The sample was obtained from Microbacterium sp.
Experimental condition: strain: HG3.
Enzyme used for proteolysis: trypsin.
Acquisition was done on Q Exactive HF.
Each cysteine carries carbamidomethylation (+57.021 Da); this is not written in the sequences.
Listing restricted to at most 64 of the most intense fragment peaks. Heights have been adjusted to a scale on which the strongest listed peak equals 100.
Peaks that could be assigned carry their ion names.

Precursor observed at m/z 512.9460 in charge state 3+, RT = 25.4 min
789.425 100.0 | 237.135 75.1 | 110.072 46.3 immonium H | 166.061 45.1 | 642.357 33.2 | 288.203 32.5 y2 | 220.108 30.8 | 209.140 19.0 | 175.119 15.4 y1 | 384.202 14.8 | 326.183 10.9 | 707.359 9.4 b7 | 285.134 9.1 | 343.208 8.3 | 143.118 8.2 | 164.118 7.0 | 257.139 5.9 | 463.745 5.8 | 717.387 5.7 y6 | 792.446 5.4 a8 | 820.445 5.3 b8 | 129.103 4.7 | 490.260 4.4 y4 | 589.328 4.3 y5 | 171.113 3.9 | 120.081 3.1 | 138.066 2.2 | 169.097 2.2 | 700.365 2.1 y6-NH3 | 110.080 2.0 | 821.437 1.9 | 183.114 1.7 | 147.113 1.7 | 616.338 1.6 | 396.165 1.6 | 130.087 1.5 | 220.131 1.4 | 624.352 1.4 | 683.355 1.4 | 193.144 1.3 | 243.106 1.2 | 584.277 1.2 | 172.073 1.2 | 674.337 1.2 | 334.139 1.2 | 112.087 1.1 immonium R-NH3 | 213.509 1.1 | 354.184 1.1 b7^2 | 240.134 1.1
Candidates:
- HGRGELGIQVSDIR: 90%
Mods: none; Elemental formula: C64H109N23O21; Error: -0.4 ppm; Share of listed intensity explained: 24%; Bonds covered: 6 of 13; Neutral mass: 1535.816 Da; Order taken from the database: H1-G7, S11-D12
Probable second peptide in the scan: VHFEGLPAR/2 at m/z 513.28, with b2 237.135, y3 343.208, b3 384.202, y6 642.357, b6 683.355, y7 789.425